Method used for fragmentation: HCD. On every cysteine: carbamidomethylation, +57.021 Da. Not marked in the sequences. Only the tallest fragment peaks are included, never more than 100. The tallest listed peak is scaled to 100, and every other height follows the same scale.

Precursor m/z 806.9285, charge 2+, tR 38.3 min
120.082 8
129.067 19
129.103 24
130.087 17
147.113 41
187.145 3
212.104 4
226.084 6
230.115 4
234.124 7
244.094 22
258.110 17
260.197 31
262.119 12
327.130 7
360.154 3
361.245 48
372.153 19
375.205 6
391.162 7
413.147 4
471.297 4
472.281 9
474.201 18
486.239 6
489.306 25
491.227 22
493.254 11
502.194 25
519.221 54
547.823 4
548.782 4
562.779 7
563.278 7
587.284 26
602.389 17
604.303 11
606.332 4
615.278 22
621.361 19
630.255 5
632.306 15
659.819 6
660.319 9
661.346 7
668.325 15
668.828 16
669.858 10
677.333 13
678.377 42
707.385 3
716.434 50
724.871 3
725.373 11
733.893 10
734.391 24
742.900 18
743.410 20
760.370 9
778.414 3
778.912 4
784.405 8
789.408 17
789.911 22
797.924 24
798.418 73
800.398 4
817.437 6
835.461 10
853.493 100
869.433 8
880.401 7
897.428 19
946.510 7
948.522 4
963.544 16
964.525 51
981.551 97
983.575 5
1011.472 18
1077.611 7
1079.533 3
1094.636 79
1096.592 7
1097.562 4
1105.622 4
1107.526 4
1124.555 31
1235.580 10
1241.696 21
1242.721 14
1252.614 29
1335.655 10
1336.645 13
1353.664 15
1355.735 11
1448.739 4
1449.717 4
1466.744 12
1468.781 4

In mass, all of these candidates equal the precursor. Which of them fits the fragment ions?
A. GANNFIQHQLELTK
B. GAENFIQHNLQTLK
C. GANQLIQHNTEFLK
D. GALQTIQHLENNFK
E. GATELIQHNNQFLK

B = GAENFIQHNLQTLK.

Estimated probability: 99%
What each peak is:
853.493,y(7)
981.551,y(8)
1094.636,y(9)
798.418,parent-NH3^2+
519.221,b(5)
964.525,y(8)-NH3
716.434,y(6)
361.245,y(3)
678.377,y(11)^2+
147.113,y(1)
1124.555,b(10)
260.197,y(2)
1252.614,b(11)
502.194,b(5)-NH3
489.306,y(4)
797.924,parent-H2O^2+
129.103,y(1)-H2O
734.391,y(12)-NH3^2+
491.227,a(5)
244.094,internal EN
615.278,b(6)-NH3
1241.696,y(10)
621.361,y(10)^2+
372.153,b(4)
129.067,b(2)
897.428,b(8)
742.900,y(12)^2+
1011.472,b(9)
258.110,b(3)
602.389,y(5)
130.087,y(1)-NH3
963.544,y(8)-H2O
668.828,b(12)-NH3^2+
1353.664,b(12)
632.306,b(6)
668.325,b(12)-H2O^2+
677.333,b(12)^2+
1336.645,b(12)-NH3
1466.744,b(13)
262.119,internal NF
493.254,internal IQHN
1355.735,y(11)
1335.655,b(12)-H2O
669.858,y(11)-NH3^2+
1235.580,b(11)-NH3
733.893,y(12)-H2O^2+
760.370,b(7)
472.281,y(4)-NH3
120.082,imm F
869.433,a(8)
234.124,internal NF-CO
563.278,b(10)^2+ iso1
391.162,internal ENF
1077.611,y(9)-NH3
880.401,b(8)-NH3
562.779,b(10)^2+
375.205,internal NFI
226.084,internal EN-H2O
547.823,y(9)^2+
1107.526,b(10)-NH3
471.297,y(4)-H2O
778.912,y(13)^2+ iso1
230.115,a(3)
1448.739,b(13)-H2O
1449.717,b(13)-NH3
778.414,y(13)^2+
724.871,b(13)-H2O^2+